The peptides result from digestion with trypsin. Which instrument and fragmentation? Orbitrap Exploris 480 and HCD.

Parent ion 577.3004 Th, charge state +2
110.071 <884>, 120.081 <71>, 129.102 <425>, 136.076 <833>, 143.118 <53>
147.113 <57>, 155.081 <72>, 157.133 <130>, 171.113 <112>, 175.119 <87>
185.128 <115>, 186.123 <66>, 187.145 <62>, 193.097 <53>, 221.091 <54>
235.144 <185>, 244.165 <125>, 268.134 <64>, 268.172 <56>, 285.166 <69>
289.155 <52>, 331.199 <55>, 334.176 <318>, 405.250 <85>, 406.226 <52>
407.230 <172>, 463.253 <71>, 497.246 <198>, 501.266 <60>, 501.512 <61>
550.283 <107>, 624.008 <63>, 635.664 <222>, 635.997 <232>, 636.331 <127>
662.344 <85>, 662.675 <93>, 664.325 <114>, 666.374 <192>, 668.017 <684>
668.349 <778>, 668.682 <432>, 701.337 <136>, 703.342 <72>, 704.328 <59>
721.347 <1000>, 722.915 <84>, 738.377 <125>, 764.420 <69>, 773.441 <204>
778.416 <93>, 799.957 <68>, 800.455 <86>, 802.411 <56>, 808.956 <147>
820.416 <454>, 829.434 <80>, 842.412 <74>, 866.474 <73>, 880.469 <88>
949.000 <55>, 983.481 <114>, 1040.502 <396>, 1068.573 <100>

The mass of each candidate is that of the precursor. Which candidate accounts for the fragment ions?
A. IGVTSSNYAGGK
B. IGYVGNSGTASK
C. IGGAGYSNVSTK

Selected: B, IGYVGNSGTASK.

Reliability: very likely, 90%
Fragment matches: 147.113 = y1 | 406.226 = y4 | 463.253 = y5 | 550.283 = y6 | 664.325 = y7 | 721.347 = y8 | 820.416 = y9 | 983.481 = y10 | 1040.502 = y11 | 171.113 = b2 | 334.176 = b3 | 129.102 = y1-H2O | 703.342 = y8-H2O | 802.411 = y9-H2O | 143.118 = a2 | 136.076 = imm(Y)